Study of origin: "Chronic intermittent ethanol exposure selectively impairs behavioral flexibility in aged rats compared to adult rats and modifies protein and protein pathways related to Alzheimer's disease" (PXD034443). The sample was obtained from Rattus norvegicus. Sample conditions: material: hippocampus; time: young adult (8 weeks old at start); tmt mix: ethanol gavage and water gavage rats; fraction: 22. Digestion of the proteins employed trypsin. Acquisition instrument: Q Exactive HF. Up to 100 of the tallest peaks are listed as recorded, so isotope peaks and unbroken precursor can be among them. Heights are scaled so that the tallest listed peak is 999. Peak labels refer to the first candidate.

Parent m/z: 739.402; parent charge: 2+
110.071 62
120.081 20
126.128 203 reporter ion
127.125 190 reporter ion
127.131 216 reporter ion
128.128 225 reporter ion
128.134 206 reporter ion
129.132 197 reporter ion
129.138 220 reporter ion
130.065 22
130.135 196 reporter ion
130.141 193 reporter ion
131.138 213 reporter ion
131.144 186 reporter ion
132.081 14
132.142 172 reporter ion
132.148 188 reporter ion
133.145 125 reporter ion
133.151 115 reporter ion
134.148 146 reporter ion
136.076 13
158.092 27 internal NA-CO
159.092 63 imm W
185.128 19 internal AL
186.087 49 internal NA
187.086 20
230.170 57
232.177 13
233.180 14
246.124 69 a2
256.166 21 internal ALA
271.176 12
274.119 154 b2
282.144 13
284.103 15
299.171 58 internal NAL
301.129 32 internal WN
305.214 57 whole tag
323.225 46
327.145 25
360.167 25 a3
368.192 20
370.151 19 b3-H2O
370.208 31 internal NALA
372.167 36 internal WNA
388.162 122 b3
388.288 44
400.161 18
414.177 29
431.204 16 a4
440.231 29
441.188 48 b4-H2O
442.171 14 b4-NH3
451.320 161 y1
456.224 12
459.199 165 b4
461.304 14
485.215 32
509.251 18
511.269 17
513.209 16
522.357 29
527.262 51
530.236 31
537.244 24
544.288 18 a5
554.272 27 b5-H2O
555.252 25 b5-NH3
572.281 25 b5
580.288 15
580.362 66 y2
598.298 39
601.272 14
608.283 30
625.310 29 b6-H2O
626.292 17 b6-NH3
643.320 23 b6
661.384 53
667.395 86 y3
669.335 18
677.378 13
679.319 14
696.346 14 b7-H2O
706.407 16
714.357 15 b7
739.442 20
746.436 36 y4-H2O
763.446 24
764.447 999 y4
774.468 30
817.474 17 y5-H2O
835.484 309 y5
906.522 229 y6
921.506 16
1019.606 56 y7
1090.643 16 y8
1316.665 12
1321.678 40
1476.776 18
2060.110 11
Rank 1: SWNALAAPSEK[+304.2071] (confidence 99%)
PTMs: a TMTpro tag on K11 | Explained intensity: 85% | Bond coverage: 9 of 10 | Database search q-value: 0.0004 | From protein: Cytoplasmic aconitate hydratase (Aco1, Q63270) | Species: Rattus norvegicus | Precursor neutral mass: 1476.789 Da